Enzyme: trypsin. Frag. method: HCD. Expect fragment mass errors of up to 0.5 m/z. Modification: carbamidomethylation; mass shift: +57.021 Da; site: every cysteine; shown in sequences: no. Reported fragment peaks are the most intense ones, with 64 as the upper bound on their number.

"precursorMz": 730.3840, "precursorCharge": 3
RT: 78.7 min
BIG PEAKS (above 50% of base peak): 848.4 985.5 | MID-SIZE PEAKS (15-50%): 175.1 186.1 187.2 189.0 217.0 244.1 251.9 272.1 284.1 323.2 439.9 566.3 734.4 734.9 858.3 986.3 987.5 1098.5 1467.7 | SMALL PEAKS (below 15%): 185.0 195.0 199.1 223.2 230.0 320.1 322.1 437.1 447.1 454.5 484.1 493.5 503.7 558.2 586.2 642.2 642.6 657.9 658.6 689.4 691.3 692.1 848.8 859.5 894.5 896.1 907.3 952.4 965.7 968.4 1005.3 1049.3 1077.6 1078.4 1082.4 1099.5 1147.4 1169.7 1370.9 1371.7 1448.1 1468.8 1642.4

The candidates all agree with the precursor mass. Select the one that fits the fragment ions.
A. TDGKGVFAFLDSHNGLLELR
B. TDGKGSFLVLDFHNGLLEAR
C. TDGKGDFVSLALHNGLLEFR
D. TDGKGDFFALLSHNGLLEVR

The answer is C.

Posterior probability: 99%
Marked peaks:
m/z 848.4: y7
m/z 985.5: y8
m/z 734.4: y6
m/z 217.0: b2
m/z 734.9: y13^2+
m/z 1098.5: y9
m/z 986.3: y8 iso1
m/z 175.1: y1
m/z 189.0: a2
m/z 658.6: y18^3+
m/z 642.2: y11^2+
m/z 907.3: b9
m/z 322.1: y2
m/z 1099.5: y9 iso1
m/z 230.0: b5^2+
m/z 1169.7: y10
m/z 894.5: y16^2+
m/z 199.1: b2-18